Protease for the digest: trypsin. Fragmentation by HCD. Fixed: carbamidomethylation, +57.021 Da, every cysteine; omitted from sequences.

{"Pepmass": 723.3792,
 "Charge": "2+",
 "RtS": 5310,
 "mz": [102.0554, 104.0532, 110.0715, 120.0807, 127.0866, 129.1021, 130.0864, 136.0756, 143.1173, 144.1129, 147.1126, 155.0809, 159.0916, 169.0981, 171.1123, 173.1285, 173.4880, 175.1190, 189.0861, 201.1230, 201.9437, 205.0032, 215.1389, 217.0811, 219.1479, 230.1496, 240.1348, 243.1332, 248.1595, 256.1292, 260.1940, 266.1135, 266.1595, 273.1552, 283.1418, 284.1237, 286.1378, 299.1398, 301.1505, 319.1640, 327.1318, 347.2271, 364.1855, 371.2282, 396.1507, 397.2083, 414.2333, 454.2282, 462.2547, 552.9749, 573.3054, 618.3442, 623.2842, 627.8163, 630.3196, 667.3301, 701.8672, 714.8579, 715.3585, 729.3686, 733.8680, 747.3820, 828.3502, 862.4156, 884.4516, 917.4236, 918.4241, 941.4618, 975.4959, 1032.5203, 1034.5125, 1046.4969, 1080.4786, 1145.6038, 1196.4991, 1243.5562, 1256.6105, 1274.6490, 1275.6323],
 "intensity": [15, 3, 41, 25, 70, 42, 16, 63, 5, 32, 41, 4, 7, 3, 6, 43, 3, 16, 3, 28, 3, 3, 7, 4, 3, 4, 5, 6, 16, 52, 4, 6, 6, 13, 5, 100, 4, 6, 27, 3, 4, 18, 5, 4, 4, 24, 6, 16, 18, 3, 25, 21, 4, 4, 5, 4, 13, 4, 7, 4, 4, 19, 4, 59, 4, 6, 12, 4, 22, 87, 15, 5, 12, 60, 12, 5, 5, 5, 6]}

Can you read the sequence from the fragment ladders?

The uncharged mass of the precursor at m/z 723.3792 (2+) is 1444.744 Da.

y fragments, read from the C-terminus, starting with one water and one proton (19.018):
y1 147.1126: +128.0948 = K
y2 260.1940: +113.0814 = L/I
y3 347.2271: +87.0331 = S
y4 462.2547: +115.0276 = D
y? 618.3442: +156.0895 = possibly R, or G + V (order not shown)
y? 747.3820: +129.0378 = E
y? 862.4156: +115.0336 = D
y? 975.4959: +113.0803 = L/I
y? 1032.5203: +57.0244 = G
y? 1145.6038: +113.0835 = L/I
y? 1274.6490: +129.0452 = E
The whole peptide (MH+) lies 171.10 above the last y ion, matching K with the terminal +43.01

b ladder (N-terminus first), start = proton (1.007):
b? 301.1505: +300.1432 = an unread stretch
b? 414.2333: +113.0828 = L/I

So far the sequence reads (carb)-KELGLDE[156.0895]DSLK, with masses in place of the unread parts. I and L are not distinguished.

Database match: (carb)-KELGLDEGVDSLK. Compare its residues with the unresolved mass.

GV accounts for the 156.0895 gap (calc. 156.090).
The whole peptide comes to 1444.741 Da, against 1444.744 measured.

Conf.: near certain
Peak identities:
102.06	Imm-E
129.10	y1-H2O
130.09	y1-NH3
143.12	int(LG-CO)
144.11	a1
147.11	y1
171.11	int(LG)
173.13	int(SL-CO)
201.12	int(SL)
215.14	int(EL-CO)
243.13	int(EL)
260.19	y2
273.16	a2
283.14	b2-H2O
284.12	b2-NH3
286.14	int(GLD)
301.15	b2
347.23	y3
397.21	b3-NH3
414.23	b3
454.23	b4-NH3
462.25	y4
573.31	y11²⁺
618.34	y6
714.86	precursor-NH3²⁺
715.36	precursor-NH3²⁺ 13C
729.37	y7-H2O
747.38	y7
862.42	y8
975.50	y9
1032.52	y10
1145.60	y11
1274.65	y12